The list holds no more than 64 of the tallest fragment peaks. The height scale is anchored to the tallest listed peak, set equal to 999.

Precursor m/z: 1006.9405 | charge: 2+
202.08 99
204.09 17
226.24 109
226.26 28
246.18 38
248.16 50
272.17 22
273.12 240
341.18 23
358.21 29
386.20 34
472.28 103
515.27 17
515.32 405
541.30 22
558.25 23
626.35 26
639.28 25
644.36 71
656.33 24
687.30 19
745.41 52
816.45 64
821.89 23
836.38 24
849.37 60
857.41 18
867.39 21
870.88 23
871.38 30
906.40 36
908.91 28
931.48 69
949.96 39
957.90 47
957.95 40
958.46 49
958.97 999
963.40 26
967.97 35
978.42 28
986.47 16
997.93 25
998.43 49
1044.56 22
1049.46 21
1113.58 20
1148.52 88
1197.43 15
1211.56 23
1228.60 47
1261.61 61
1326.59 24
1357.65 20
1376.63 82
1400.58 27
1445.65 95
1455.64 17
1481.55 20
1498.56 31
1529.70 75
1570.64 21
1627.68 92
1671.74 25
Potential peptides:
1) SNALGDEDS[+79.9663]LDATEPGLTK - 99%
PTMs: phosphorylation on S9 | Elemental formula: C79H130N21O38P | Monoisotopic mass: 2011.8623 Da | Matched intensity: 46% | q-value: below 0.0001 | Residues whose order the peaks leave open: S1-N2, P15-L17, T18-K19
Fragment assignments: 202.08 b2, 248.16 y2, 273.12 b3, 358.21 a4, 386.20 b4, 515.32 y5, 558.25 b6, 626.35 y6-H2O, 644.36 y6, 687.30 b7, 745.41 y7, 816.45 y8, 821.89 y16-H3PO4++, 857.41 y17-H3PO4++, 870.88 y16++, 871.38 y16++ M+1, 906.40 y17++, 931.48 y9, 957.95 p-H3PO4++, 997.93 p-H2O++, 998.43 p-NH3++, 1044.56 y10, 1113.58 y11-H3PO4, 1197.43 b11, 1211.56 y11, 1228.60 y12-H3PO4, 1326.59 y12, 1357.65 y13-H3PO4, 1400.58 b14-H3PO4, 1455.64 y13, 1481.55 b14-NH3, 1498.56 b14, 1529.70 y15-H3PO4, 1570.64 y14, 1627.68 y15

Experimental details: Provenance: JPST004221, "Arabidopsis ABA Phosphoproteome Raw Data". The specimen is from Arabidopsis thaliana. The sample: strain: Col-0; genotype: wild type; material: root; treatment: abscisic acid (ABA); dose: 50 µM; time: 0 min; extract: phosphopeptide enrichment (HAMMOC). Cleavage enzyme: trypsin. Acquired on Q Exactive with HCD.